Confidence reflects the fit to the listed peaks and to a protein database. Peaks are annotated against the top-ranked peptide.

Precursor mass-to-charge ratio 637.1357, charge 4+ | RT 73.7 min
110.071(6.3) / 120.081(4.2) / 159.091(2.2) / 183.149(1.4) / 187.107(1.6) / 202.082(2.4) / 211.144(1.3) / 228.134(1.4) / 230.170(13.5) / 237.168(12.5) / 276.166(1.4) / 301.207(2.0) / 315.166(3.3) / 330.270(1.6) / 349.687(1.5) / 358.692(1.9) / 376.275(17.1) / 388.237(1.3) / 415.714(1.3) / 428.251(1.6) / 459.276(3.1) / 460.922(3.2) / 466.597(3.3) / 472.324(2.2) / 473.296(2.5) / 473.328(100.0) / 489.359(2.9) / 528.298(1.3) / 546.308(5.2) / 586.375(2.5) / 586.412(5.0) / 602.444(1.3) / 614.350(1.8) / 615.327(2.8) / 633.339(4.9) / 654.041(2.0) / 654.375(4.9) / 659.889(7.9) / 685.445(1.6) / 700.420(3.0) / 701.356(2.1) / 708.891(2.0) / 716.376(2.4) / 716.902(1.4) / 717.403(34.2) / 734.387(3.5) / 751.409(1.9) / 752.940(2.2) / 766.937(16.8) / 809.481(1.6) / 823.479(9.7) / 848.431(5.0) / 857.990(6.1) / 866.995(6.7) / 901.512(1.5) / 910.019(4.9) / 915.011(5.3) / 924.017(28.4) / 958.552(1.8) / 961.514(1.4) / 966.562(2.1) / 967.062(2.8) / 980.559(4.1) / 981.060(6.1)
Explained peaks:
y1: 376.275
y2: 473.328
y2(2+): 237.168
y3: 586.412
b1: 301.207
b2: 388.237
b3: 459.276
b4: 546.308
b5: 633.339
b6: 734.387
b7: 848.431
b8: 961.514
b9(2+): 659.889
b10(2+): 717.403
b11(2+): 766.937
b12(2+): 823.479
b13(2+): 866.995
b14(2+): 924.017
b15(2+): 980.559
b4-18: 528.298
b5-18: 615.327
b6-18: 716.376
b10-17(2+): 708.891
b13-18(2+): 857.990
b14-18(2+): 915.011
internal-IP-28: 183.149
internal-SN: 202.082
internal-IP: 211.144
internal-NL: 228.134
internal-LSN: 315.166
internal-LSNL: 428.251
internal-LK[+229.1629]D: 586.375
internal-LK[+229.1629]DV: 685.445
internal-NLK[+229.1629]D: 700.420
tag ion: 230.170
b15(2+) iso1: 981.060
Ranking:
1. [+229.1629]-ASASSTNLK[+229.1629]DVLSNLIPK[+229.1629], high
PTMs: a TMT 6/10/11-plex tag on the N-terminus, a TMT 6/10/11-plex tag on K9 and a TMT 6/10/11-plex tag on K18
Elemental formula: C104[13C]12H200N25[15N]3O34
Monoisotopic mass: 2544.5095 Da
Cleavages seen: 17 of 17
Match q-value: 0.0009
Organism: Mus musculus
Specificity: one end was not made by the enzyme
Stretches of unproven order: none

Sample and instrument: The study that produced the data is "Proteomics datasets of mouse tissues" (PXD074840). Sample origin: Mus musculus. The digesting enzyme was trypsin. Spectra were acquired by HCD fragmentation; the instrument was Orbitrap Exploris 240.